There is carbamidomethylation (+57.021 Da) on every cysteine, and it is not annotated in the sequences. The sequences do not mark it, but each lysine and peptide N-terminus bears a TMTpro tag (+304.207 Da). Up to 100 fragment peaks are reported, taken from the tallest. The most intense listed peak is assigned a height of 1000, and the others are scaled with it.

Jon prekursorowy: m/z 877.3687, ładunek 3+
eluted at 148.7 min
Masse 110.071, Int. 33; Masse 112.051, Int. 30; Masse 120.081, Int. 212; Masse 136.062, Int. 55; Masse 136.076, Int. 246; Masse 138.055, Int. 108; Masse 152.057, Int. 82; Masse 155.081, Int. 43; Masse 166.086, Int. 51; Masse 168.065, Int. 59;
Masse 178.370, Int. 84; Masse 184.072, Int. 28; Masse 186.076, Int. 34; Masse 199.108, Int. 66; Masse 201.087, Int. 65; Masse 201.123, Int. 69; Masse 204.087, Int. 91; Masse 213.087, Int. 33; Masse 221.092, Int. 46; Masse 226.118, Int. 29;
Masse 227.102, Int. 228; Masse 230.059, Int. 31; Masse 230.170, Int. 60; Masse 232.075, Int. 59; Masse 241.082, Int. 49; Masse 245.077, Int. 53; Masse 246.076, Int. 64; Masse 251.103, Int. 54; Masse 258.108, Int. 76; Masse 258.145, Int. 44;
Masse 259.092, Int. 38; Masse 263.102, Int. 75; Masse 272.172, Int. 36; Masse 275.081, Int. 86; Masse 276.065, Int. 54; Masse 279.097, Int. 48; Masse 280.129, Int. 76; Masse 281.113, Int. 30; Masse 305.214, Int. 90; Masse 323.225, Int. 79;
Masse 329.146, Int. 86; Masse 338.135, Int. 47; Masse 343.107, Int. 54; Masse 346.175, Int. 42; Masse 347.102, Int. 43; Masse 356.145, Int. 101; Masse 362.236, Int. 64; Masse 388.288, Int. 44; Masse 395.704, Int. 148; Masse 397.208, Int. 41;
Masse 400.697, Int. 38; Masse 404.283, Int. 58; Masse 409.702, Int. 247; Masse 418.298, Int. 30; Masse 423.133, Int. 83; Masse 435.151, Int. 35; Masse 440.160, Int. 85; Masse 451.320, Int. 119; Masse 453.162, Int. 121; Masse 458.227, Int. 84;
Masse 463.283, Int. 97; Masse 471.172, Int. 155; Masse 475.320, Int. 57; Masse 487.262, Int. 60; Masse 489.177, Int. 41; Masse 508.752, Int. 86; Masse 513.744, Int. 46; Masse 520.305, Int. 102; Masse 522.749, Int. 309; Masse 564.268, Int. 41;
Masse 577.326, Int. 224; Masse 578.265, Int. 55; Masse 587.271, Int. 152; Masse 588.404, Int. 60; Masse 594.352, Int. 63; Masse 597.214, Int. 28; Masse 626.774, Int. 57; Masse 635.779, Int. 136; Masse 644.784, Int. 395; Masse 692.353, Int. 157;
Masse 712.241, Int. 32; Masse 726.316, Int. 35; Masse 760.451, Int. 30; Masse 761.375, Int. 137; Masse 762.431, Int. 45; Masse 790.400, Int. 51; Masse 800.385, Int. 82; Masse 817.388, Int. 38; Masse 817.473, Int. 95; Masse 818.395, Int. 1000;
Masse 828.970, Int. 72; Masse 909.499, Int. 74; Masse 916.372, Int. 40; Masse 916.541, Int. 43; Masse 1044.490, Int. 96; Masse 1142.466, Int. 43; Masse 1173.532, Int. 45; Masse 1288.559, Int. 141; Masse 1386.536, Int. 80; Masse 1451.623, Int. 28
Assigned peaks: 166.086 y1, 280.129 y2, 440.160 y3, 362.236 b1, 463.283 b2, 520.305 b3, 577.326 b4, 692.353 b5, 916.372 b7, 1142.466 b9, 1386.536 b11, 263.102 y2-NH3, 423.133 y3-NH3, 761.375 b6-H3PO4, 818.395 b7-H3PO4, 1044.490 b9-H3PO4, 1173.532 b10-H3PO4, 1288.559 b11-H3PO4, 1451.623 b12-H3PO4, 258.108 int. GAE, 258.145 int. SLG, 329.146 int. GAEA, 338.135 int. PEE-H2O, 356.145 int. PEE, 471.172 int. PEED, 120.081 Imm-F, 136.076 Imm-Y, 305.214 intact tag
Proposed peptides:
  GTGGDS(ph)GPEEDYLSLGAEACNF (very strong)
PTMs: phosphorylation on S6
Molecular formula: C101[13C]7H162N25[15N]2O45PS
Theoretical neutral mass: 2629.0852 Da
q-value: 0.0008
Residues whose order the peaks leave open: S6-G7, P8-E9, E10-D11, Y12-A19

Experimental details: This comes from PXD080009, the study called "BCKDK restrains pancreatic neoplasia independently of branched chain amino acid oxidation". organism=Mus musculus. Conditions of this sample: material: pancreas tissue; extract: phosphopeptide enrichment (Fe-NTA). Protein cleavage by trypsin. Acquisition details: instrument Orbitrap Fusion Lumos, fragmentation HCD.